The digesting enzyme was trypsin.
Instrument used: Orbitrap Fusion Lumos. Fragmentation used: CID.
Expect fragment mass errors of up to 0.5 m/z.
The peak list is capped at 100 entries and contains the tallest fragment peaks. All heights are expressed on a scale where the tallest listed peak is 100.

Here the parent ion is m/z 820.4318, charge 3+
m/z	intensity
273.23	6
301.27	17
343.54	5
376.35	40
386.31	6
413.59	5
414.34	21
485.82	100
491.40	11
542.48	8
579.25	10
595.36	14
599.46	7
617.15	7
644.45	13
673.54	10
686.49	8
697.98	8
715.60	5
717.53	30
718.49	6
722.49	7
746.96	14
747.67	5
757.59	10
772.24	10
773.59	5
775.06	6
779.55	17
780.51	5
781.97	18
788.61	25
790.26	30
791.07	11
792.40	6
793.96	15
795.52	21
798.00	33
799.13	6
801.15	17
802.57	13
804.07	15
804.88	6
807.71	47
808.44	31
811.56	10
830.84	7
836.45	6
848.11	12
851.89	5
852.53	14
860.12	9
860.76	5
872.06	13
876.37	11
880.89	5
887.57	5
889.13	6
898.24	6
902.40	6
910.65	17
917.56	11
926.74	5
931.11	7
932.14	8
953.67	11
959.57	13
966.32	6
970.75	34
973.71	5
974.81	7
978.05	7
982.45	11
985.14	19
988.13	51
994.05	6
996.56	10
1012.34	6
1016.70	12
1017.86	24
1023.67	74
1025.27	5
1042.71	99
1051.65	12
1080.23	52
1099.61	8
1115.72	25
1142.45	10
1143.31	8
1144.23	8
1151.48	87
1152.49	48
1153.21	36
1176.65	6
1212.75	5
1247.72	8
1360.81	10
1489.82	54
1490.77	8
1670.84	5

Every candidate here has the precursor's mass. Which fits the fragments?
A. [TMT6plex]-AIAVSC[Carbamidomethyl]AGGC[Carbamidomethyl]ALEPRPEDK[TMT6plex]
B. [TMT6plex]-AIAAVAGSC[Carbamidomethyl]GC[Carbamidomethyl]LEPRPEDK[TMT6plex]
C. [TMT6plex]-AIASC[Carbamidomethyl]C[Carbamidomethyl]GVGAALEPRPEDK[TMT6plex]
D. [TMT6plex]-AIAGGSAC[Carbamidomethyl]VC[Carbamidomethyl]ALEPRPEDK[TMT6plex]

[TMT6plex]-AIAGGSAC[Carbamidomethyl]VC[Carbamidomethyl]ALEPRPEDK[TMT6plex] (D). b and y ions matched to peaks: 24 for A, 21 for B, 19 for C and 31 for D.

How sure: high
Marked peaks: 376.35 (y1); 491.40 (y2); 717.53 (y4); 970.75 (y6); 485.82 (y6^2+); 1099.61 (y7); 1212.75 (y8); 722.49 (y10^2+); 772.24 (y11^2+); 887.57 (y13^2+); 931.11 (y14^2+); 959.57 (y15^2+); 988.13 (y16^2+); 1023.67 (y17^2+); 1080.23 (y18^2+); 301.27 (b1); 414.34 (b2); 542.48 (b4); 599.46 (b5); 686.49 (b6); 757.59 (b7); 917.56 (b8); 1016.70 (b9); 1176.65 (b10); 1247.72 (b11); 1360.81 (b12); 1489.82 (b13); 793.96 (b14^2+); 872.06 (b15^2+); 985.14 (b17^2+); 1042.71 (b18^2+); 953.67 (y6-NH3); 273.23 (a1); 386.31 (a2); 718.49 (y4 isotope); 1490.77 (b13 isotope)